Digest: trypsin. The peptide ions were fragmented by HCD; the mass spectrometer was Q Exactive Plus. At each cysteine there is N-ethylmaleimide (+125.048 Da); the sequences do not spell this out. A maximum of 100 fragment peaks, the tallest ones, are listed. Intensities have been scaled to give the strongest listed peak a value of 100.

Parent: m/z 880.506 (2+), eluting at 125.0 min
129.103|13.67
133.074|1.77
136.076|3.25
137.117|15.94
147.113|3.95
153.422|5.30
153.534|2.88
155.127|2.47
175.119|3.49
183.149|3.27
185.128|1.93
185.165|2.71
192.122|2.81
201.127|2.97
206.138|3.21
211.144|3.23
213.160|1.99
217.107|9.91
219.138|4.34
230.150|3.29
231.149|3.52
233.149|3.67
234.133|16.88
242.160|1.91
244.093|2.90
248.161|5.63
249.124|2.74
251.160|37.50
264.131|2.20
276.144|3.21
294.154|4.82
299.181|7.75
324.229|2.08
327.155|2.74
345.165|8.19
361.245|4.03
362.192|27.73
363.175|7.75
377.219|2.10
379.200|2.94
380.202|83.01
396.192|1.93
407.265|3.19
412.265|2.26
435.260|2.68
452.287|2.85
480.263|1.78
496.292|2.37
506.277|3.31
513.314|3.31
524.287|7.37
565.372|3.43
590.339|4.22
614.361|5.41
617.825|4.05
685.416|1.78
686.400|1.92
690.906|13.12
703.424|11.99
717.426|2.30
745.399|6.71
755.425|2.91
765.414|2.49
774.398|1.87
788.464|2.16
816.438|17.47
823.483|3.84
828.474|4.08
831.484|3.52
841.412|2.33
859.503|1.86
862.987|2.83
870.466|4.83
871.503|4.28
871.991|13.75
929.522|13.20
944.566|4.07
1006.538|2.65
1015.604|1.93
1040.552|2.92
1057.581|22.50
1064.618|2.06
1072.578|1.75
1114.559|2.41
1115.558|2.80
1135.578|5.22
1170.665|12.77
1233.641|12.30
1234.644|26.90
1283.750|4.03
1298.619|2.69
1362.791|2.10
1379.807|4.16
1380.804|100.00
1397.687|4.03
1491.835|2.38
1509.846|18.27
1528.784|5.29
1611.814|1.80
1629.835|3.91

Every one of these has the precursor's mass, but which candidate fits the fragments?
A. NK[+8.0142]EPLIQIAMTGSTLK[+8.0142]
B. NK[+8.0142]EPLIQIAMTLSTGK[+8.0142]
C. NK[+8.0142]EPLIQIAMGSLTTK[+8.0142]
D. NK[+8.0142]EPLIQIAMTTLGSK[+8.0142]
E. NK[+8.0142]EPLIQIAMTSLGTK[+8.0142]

NK[+8.0142]EPLIQIAMTTLGSK[+8.0142] (D). The matched b and y ions number 21 for A, 21 for B, 20 for C, 24 for D and 21 for E.

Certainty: 99%
Peak annotations: y1-H2O (137.117), y1 (155.127), int. PL-CO (183.149), int. IA (185.128), int. PL (211.144), b2-H2O (233.149), b2-NH3 (234.133), y2 (242.160), b2 (251.160), y3 (299.181), int. PLI (324.229), b3-H2O (362.192), b3-NH3 (363.175), b3 (380.202), y4 (412.265), int. PLIQ (452.287), y5 (513.314), int. PLIQI (565.372), b5 (590.339), y6 (614.361), b6-H2O (685.416), b6-NH3 (686.400), y13^2+ (690.906), b6 (703.424), y7 (745.399), y14^2+ (755.425), y8 (816.438), y15^2+ (823.483), b7 (831.484), parent-H2O^2+ (871.503), parent-NH3^2+ (871.991), y9 (929.522), b8 (944.566), b9 (1015.604), y10-NH3 (1040.552), y10 (1057.581), y11 (1170.665), y12 (1283.750), y13-H2O (1362.791), y13 (1380.804), y14-H2O (1491.835), y14 (1509.846)